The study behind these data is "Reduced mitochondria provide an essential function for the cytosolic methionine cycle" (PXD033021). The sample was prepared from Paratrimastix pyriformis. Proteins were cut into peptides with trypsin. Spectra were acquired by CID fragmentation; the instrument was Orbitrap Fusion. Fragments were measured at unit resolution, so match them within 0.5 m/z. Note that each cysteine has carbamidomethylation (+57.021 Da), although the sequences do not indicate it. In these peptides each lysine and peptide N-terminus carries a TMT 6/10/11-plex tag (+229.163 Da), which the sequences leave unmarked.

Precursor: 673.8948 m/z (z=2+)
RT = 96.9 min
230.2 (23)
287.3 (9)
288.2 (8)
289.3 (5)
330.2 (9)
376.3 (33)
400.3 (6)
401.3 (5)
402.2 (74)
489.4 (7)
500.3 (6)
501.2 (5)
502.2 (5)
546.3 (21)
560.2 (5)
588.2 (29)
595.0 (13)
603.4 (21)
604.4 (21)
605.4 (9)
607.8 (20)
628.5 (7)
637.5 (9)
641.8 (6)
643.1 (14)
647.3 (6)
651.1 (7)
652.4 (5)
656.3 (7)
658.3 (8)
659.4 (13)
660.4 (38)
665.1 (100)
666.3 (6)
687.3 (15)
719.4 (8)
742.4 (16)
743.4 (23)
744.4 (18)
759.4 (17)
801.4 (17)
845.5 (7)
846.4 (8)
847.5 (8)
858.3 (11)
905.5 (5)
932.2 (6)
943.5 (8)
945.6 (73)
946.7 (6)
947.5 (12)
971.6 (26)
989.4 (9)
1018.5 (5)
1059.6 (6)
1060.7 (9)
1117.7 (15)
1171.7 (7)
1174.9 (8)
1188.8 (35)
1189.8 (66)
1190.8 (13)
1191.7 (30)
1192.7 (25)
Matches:
1) GDWVNGLK, confident, 99%
Calculated monoisotopic mass: 1345.7760 Da | Share of listed intensity explained: 49% | Backbone bonds with an ion: 7 of 7 | Species: Paratrimastix pyriformis | Measured neutral mass: 1345.775 Da
Matched peaks:
b1 287.3
y1 376.3
b2 402.2
y2 489.4
y3 546.3
a3 560.2
b3 588.2
a4 659.4
y4 660.4
prec-18^2 665.1
b4 687.3
y5-17 742.4
y5 759.4
b5 801.4
b6 858.3
a7 943.5
y6 945.6
y6 isotope 946.7
b7 971.6
y7 1060.7